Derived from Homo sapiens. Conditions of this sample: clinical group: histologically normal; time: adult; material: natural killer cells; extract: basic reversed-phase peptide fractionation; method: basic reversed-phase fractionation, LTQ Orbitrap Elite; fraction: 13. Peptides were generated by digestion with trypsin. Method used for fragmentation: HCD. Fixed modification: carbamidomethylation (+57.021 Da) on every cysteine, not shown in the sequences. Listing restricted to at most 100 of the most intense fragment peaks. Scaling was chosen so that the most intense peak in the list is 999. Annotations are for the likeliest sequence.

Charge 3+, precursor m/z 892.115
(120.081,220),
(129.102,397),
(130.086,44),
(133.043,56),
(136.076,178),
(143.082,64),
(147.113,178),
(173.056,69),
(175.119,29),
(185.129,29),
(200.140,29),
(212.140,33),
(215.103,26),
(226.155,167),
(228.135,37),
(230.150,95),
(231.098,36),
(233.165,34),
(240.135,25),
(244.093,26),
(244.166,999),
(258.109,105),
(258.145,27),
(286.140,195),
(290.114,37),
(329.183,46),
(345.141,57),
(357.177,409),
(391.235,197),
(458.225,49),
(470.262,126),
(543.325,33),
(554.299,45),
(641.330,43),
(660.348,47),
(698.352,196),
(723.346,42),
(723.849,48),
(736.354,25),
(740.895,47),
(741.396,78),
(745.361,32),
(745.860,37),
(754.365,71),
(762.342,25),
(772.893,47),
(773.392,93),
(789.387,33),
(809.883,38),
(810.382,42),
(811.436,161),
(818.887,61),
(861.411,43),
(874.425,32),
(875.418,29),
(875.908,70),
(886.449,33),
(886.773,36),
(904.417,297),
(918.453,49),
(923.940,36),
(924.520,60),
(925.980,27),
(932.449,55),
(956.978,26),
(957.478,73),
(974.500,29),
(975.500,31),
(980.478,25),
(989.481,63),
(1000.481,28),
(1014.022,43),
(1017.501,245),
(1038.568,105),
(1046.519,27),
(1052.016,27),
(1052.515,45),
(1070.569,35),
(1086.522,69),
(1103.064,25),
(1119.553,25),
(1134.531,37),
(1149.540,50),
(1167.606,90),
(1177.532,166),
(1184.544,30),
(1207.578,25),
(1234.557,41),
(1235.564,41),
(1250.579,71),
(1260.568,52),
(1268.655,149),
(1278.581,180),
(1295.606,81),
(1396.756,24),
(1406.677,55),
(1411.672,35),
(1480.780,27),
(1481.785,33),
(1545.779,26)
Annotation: 147.113 y1 +K; 244.166 y2 +P; 391.235 y3 +F; 554.299 y4 +Y; 641.330 y5 +S; 698.352 y6 +G; 811.436 y7 +L; 924.520 y8 +L; 1038.568 y9 +N; 1167.606 y10 +E; 1268.655 y11 +T; 1396.756 y12 +K; 773.392 y19+++; 143.082 b1 +[Carbamyl]-V; 258.109 b2 +D; 357.177 b3 +V; 660.348 b5 +FR; 789.387 b6 +E; 904.417 b7 +D; 1017.501 b8 +L; 1177.532 b9 +C; 1278.581 b10 +T; 1406.677 b11 +K; 754.365 b12++ +T; 818.887 b13++ +E; 875.908 b14++ +N; 932.449 b15++ +L; 129.102 y1-H2O; 130.086 y1-NH3; 226.155 y2-H2O; 1480.780 y13-NH3; 740.895 y13-NH3++; 1000.481 b8-NH3; 1260.568 b10-H2O; 745.361 b12-H2O++; 809.883 b13-H2O++; 923.940 b15-NH3++; 980.478 b16-NH3++; 1052.016 b18-H2O++; 1052.515 b18-NH3++; 1207.578 b20-NH3++; 329.183 a3; 1149.540 a9; 1250.579 a10; 200.140 int. NL-CO; 212.140 int. TK-H2O; 215.103 int. DV; 228.135 int. NL; 230.150 int. TK; 231.098 int. TE; 240.135 int. LGS-H2O; 244.093 int. EN; 258.145 int. LGS; 345.141 int. TEN; 458.225 int. TENL; 470.262 int. ENLL; 120.081 immonium F; 133.043 immonium C(cam); 136.076 immonium Y; 741.396 y13-NH3++ 13C; 745.860 b12-H2O++ 13C; 810.382 b13-H2O++ 13C; 1481.785 y13-NH3 13C
Putative peptide: [Carbamyl]-VDVFREDLCTKTENLLGSYFPK - very high, 99%
Elemental formula: C119H184N30O38S
Cleavages seen: 20 of 21
Source protein: Proteasome activator complex subunit 1 (PSME1, Q06323)
Species: Homo sapiens
Precursor neutral mass: 2673.323 Da
Order not fixed by the main ion series: F4-R5